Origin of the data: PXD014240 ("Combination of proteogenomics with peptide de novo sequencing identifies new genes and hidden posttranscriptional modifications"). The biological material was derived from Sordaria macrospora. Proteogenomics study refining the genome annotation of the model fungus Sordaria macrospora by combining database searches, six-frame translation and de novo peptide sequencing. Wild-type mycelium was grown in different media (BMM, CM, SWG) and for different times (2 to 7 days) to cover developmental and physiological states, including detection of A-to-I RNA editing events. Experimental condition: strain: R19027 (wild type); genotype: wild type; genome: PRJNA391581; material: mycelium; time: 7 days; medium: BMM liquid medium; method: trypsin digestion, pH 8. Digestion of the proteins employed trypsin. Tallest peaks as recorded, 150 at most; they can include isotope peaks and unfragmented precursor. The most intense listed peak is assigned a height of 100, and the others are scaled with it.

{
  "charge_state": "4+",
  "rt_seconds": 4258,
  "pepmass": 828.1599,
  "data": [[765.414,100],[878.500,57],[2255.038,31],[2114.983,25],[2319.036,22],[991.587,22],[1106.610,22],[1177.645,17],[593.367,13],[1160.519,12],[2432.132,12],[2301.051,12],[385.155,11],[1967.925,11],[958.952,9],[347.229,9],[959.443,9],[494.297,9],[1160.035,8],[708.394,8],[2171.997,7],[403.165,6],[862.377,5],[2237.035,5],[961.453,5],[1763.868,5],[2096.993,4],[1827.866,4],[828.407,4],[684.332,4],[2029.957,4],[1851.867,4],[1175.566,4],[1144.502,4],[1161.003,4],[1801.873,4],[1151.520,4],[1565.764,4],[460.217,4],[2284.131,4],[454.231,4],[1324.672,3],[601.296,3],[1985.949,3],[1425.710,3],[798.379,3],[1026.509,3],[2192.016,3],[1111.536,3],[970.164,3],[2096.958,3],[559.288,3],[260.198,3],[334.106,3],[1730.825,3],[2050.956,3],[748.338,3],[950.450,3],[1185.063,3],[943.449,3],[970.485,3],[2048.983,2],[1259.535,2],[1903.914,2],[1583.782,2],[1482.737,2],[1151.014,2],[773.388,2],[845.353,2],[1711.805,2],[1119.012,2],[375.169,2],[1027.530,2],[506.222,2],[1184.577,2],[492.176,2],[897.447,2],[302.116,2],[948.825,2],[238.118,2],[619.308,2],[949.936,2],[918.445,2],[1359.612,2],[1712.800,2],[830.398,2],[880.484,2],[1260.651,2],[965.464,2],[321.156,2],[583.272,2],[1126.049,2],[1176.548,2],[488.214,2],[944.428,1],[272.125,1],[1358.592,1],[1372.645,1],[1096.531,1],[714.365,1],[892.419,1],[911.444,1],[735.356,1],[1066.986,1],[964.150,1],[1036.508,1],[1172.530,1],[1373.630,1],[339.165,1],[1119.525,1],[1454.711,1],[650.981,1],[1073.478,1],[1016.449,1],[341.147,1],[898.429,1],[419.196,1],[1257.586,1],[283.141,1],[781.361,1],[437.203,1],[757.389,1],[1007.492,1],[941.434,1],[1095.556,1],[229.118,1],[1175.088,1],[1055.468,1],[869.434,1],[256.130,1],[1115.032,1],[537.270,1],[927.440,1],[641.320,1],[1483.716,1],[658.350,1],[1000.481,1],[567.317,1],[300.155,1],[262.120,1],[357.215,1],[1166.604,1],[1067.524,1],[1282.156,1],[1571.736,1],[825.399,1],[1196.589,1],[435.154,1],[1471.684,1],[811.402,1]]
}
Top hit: M(+15.99)GPTPTFNVVDKGHTTQGTM(+15.99)ADLIGDVFSIK (99%)
Modifications: oxidation on M1 and oxidation on M20; Formula: C144H229N37O48S2; Precursor error: +1.4 ppm; Backbone bonds with an ion: 18 of 30; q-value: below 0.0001; Source protein: NAD-dependent epimerase/dehydratase domain-containing protein (SMACR_05176, A0A8S8ZSL4); Protein positions: 246-276; Species: Sordaria macrospora; Residues whose order the peaks leave open: M1-P3, P5-F7, V10-Q17, I30-K31
Marked peaks: y7 765.41, y8 878.50, b22-CH4SO 2255.04, b20-H2O 2114.98, b22 2319.04, y9 991.59, y10 1106.61, y11 1177.65, y5 593.37, b23 2432.13, b22-H2O 2301.05, b4-H2O 385.16, b19-H2O 1967.93, y3 347.23, y4 494.30, b22²⁺ 1160.04, y6 708.39, b4 403.17, b8 862.38, b9 961.45, b17-CH4SO 1763.87, b17 1827.87, b7-CH4SO 684.33, b22-NH3²⁺ 1151.52, int PTFN 460.22, y12 1324.67, b19 1985.95, y13 1425.71, b8-CH4SO 798.38, b11-CH4SO 1111.54, int PTFNV 559.29, y2 260.20, int M(+15.99)AD 334.11, b7 748.34, b9-H2O 943.45, y14 1482.74, b22-H2O²⁺ 1151.01, b8-NH3 845.35, a4 375.17, b9-CH4SO 897.45, b3 302.12, b3-CH4SO 238.12, b9-NH3 944.43, int GDV 272.13, b20²⁺ 1066.99, b4-CH4SO 339.17, y17-NH3²⁺ 898.43, int GDVF 419.20, int DL 229.12, y22²⁺ 1175.09, int GPT 256.13, b6-CH4SO 537.27, int TPT 300.16, int FN 262.12, int TM(+15.99)AD 435.15